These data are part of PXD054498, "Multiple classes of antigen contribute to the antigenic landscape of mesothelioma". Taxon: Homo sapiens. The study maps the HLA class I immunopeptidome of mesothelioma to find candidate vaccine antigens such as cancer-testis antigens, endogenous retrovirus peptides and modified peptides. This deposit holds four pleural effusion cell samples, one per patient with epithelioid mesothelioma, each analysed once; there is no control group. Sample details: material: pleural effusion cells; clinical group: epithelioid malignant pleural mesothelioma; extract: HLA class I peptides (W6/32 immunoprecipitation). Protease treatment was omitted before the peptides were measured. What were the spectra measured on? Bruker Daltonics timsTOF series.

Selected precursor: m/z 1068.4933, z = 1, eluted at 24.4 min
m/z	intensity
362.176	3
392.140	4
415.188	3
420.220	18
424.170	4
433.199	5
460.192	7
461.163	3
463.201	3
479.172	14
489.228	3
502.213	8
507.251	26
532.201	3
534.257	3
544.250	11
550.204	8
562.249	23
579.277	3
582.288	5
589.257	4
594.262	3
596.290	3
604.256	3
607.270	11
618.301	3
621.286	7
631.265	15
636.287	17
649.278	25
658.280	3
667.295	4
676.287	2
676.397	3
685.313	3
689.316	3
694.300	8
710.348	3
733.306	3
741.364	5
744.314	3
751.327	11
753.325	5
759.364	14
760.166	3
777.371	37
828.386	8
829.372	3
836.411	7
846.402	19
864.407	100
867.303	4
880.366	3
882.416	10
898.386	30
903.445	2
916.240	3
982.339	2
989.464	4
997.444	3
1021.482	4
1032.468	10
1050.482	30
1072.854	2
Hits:
  AVFDESKSW | almost certain
Mods: none
Elemental formula: C49H69N11O16
Monoisotopic mass: 1067.4924 Da
Error: -5.9 ppm
From protein: Coagulation factor V (F5, P12259)
Position in protein: 216-224
Species: Homo sapiens
Explained peaks:
362.176	3	?
392.140	4	int(FDE)
415.188	3	b4-H2O
420.220	18	y3
424.170	4	?
433.199	5	b4
460.192	7	?
461.163	3	?
463.201	3	?
479.172	14	int(FDES)
489.228	3	y4-H2O
502.213	8	?
507.251	26	y4
532.201	3	?
534.257	3	a5
544.250	11	b5-H2O
550.204	8	?
562.249	23	b5
579.277	3	?
582.288	5	?
589.257	4	?
594.262	3	?
596.290	3	?
604.256	3	?
607.270	11	?
618.301	3	y5-H2O
621.286	7	a6
631.265	15	b6-H2O
636.287	17	y5
649.278	25	b6
658.280	3	?
667.295	4	?
676.287	2	?
676.397	3	?
685.313	3	?
689.316	3	?
694.300	8	?
710.348	3	?
733.306	3	y6-H2O
741.364	5	?
744.314	3	?
751.327	11	y6
753.325	5	?
759.364	14	b7-H2O
760.166	3	?
777.371	37	b7
828.386	8	?
829.372	3	?
836.411	7	a8
846.402	19	b8-H2O
864.407	100	b8
867.303	4	?
880.366	3	y7-H2O
882.416	10	?
898.386	30	y7
903.445	2	?
916.240	3	?
982.339	2	?
989.464	4	?
997.444	3	y8
1021.482	4	?
1032.468	10	?
1050.482	30	precursor-H2O
1072.854	2	?